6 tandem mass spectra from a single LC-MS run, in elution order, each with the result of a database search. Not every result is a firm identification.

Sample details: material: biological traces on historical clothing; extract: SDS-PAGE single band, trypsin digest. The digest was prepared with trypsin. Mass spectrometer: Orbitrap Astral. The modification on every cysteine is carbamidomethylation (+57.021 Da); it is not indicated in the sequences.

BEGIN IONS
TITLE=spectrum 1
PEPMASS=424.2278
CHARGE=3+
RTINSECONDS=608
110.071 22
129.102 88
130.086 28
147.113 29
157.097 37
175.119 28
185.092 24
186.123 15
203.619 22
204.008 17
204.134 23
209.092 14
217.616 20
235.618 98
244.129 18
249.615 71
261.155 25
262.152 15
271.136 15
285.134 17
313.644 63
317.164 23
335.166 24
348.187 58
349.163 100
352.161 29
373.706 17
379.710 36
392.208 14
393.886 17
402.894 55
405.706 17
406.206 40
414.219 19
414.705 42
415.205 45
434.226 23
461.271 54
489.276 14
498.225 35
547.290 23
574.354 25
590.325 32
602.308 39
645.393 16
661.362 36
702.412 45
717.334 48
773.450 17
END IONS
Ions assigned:
147.113	y1+ +K
204.134	y2+ +G
261.155	y3+ +G
348.187	y4+ +S
461.271	y5+ +I
574.354	y6+ +I
645.393	y7+ +A
702.412	y8+ +G
773.450	y9+ +A
498.225	b4+
249.615	b4++
285.134	b5++ +A
313.644	b6++ +G
349.163	b7++ +A
405.706	b8++ +I
129.102	y1-H2O+
130.086	y1-NH3+
186.123	y2-H2O+
244.129	y3-NH3+
434.226	b4-CH4SO+
402.894	prec-CH4SO+++
110.071	imm. H
Best candidate: RM(+15.99)GHAGAIISGGK (99%)

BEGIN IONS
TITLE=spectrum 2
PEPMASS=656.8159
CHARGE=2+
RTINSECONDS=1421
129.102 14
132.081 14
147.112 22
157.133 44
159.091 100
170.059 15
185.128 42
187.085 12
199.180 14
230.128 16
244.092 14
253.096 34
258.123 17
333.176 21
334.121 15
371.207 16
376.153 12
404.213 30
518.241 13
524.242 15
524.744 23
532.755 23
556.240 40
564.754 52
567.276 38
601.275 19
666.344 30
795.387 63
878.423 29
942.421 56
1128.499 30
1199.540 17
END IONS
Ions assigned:
147.112	y1+ +K
333.176	y3+ +GE
404.213	y4+ +A
567.276	y5+ +Y
666.344	y6+ +V
795.387	y7+ +E
942.421	y8+ +M(+15.99)
1128.499	y9+ +W
564.754	y9++
1199.540	y10+ +A
185.128	b2+ +IA
371.207	b3+ +W
518.241	b4+ +M(+15.99)
129.102	y1-H2O+
878.423	y8-CH4SO+
532.755	y9-CH4SO++
556.240	y9-NH3++
157.133	a2+
230.128	int AW-CO
258.123	int AW
334.121	int WM(+15.99)
376.153	int M(+15.99)EV
159.091	imm. W
Best candidate: IAWM(+15.99)EVYAGEK (99%)

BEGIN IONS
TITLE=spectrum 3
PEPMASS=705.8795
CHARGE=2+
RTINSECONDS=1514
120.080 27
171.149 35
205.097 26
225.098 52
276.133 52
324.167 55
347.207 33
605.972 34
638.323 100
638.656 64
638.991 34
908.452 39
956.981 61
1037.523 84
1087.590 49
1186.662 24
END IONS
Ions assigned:
1087.590	y10+
1186.662	y11+ +V
225.098	b2+ +SH
324.167	b3+ +V
Best candidate: SHVVNMLDGVALR (60%)

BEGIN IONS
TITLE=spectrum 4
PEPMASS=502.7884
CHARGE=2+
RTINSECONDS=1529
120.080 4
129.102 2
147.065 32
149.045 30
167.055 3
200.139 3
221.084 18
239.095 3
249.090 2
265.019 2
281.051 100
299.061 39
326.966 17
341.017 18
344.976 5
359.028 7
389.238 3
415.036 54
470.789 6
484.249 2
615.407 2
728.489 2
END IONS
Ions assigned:
389.238	y3+ +LEK
615.407	y5+ +IL
728.489	y6+ +L
129.102	y1-H2O+
249.090	a2+
470.789	prec-CH4SO++
Best candidate: M(+15.99)ELILLEK (90%)

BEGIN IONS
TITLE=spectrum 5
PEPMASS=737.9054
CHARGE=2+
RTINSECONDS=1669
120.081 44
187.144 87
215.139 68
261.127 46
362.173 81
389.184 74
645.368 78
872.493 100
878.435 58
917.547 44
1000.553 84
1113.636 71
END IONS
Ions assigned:
645.368	y6+
872.493	y8+ +NI
1000.553	y9+ +Q
1113.636	y10+ +L
215.139	b2+ +TI
362.173	b3+ +M(+15.99)
187.144	a2+
261.127	int IM(+15.99)
389.184	int M(+15.99)LQ
Best candidate: TIM(+15.99)LQNIAANITR (90%)

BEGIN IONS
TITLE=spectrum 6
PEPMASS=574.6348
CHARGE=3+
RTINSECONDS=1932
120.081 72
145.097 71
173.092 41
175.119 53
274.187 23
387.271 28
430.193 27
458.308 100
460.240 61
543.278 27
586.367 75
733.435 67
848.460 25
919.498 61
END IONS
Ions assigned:
175.119	y1+ +R
274.187	y2+ +V
387.271	y3+ +L
458.308	y4+ +A
586.367	y5+ +Q
733.435	y6+ +F
848.460	y7+ +D
919.498	y8+ +A
173.092	b2+ +TA
430.193	b4+ +QE
543.278	b5+ +I
145.097	a2+
120.081	imm. F
Best candidate: TAQEILM(+15.99)ADFQALVR (75%); TAQELLM(+15.99)ADFQALVR (25%)
These differ only by I and L, which have the same mass.